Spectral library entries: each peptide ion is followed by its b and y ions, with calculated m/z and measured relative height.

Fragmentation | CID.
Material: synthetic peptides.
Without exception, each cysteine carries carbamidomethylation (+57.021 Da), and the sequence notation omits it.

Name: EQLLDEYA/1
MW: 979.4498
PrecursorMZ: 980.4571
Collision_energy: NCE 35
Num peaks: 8
371.19 20 b3
484.28 40 b4
497.19 10 y4
599.30 70 b5
610.27 50 y5
723.36 110 y6
728.35 370 b6
891.41 999 b7

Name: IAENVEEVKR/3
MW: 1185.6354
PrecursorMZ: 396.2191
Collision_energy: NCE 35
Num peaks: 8
185.13 120 b2
201.64 10 y3^2
330.69 10 y5^2
380.22 20 y6^2
437.24 60 y7^2
501.76 629 y8^2
531.32 10 y4
537.28 999 y9^2

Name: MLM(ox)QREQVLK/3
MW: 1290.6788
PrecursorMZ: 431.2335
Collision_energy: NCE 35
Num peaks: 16
147.11 30 y1
245.13 90 b2
260.20 20 y2
338.67 20 b5^2
359.27 10 y3
386.74 40 y6^2
392.17 20 b3
403.19 30 b6^2
450.77 90 y7^2
467.22 20 b7^2
487.32 20 y4
516.75 50 b8^2
524.28 999 y8^2
573.29 40 b9^2
580.83 929 y9^2
616.37 20 y5

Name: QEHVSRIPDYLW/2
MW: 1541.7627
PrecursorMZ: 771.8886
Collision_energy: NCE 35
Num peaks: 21
318.18 75 y2
481.24 57 y3
494.24 38 b4
531.77 19 b9^2
581.27 19 b5
596.27 19 y4
613.30 302 b10^2
643.34 245 y10^2
669.84 999 b11^2
693.32 452 y5
707.86 38 y11^2
737.37 94 b6
806.41 94 y6
850.45 339 b7
962.51 57 y7
1049.54 207 y8
1062.53 75 b9
1148.61 57 y9
1225.60 57 b10
1285.67 57 y10
1338.68 38 b11

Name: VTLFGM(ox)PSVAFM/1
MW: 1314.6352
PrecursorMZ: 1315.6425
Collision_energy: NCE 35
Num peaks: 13
518.30 20 b5
651.32 999 y6
665.33 140 b6
762.39 20 b7
798.35 110 y7
849.42 110 b8
855.37 200 y8
948.49 689 b9
1002.44 270 y9
1019.52 779 b10
1115.53 440 y10
1166.59 829 b11
1216.57 30 y11

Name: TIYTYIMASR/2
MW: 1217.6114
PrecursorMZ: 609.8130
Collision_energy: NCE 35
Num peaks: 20
175.12 30 y1
215.14 200 b2
262.15 110 y2
289.16 20 y5^2
333.19 170 y3
378.20 90 b3
421.22 70 y7^2
464.23 230 y4
479.25 150 b4
502.75 300 y8^2
559.29 20 y9^2
577.31 370 y5
642.31 90 b5
740.38 210 y6
755.40 100 b6
841.42 230 y7
886.44 60 b7
957.48 120 b8
1004.49 999 y8
1044.51 40 b9

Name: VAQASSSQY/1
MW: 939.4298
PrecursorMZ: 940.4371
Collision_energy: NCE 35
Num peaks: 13
299.17 40 b3
310.14 30 y2
370.21 70 b4
397.17 20 y3
457.24 120 b5
484.20 20 y4
544.27 160 b6
571.24 170 y5
631.30 180 b7
642.27 170 y6
759.36 999 b8
770.33 270 y7
841.37 20 y8

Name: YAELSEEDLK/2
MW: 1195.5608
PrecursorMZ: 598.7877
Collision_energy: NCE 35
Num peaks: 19
235.11 390 b2
260.20 130 y2
360.67 20 y6^2
364.15 390 b3
375.22 80 y3
477.23 340 b4
481.74 50 y8^2
504.27 110 y4
517.26 10 y9^2
564.27 90 b5
633.31 220 y5
693.31 40 b6
720.34 999 y6
822.35 40 b7
833.43 649 y7
937.38 180 b8
962.47 839 y8
1033.50 110 y9
1050.46 70 b9

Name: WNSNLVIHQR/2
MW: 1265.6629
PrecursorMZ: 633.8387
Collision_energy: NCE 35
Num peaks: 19
301.13 103 b2
303.18 241 y2
388.16 69 b3
440.24 930 y3
483.78 517 y8^2
502.20 69 b4
540.80 276 y9^2
546.78 276 b9^2
553.32 999 y4
615.29 758 b5
652.39 723 y5
714.36 172 b6
765.47 241 y6
827.44 103 b7
879.52 241 y7
964.50 276 b8
966.55 620 y8
1080.59 69 y9
1092.56 138 b9

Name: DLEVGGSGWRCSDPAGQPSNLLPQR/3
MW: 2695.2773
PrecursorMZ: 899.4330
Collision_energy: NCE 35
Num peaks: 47
358.16 60 b3
400.23 430 y3
457.23 50 b4
462.77 200 y8^2
513.31 170 y4
514.25 70 b5
526.80 30 y9^2
571.27 30 b6
590.83 10 y11^2
626.40 60 y5
639.35 420 y12^2
652.79 30 b12^2
658.30 30 b7
696.87 20 y13^2
710.30 80 b13^2
715.33 20 b8
740.44 90 y6
758.83 10 b14^2
794.35 200 b15^2
820.40 50 y15^2
822.86 130 b16^2
827.47 60 y7
886.89 899 b17^2
924.53 999 y8
935.41 30 b18^2
978.93 20 b19^2
991.49 70 y17^2
1020.00 80 y18^2
1035.95 70 b20^2
1052.58 60 y9
1057.51 50 b10
1063.51 80 y19^2
1092.49 300 b21^2
1109.61 140 y10
1120.53 559 y21^2
1149.03 919 b22^2
1170.07 240 y22^2
1197.56 10 b23^2
1217.54 30 b11
1261.59 50 b24^2
1277.70 90 y12
1304.57 30 b12
1392.72 20 y13
1419.60 230 b13
1587.69 30 b15
1644.71 20 b16
1772.77 70 b17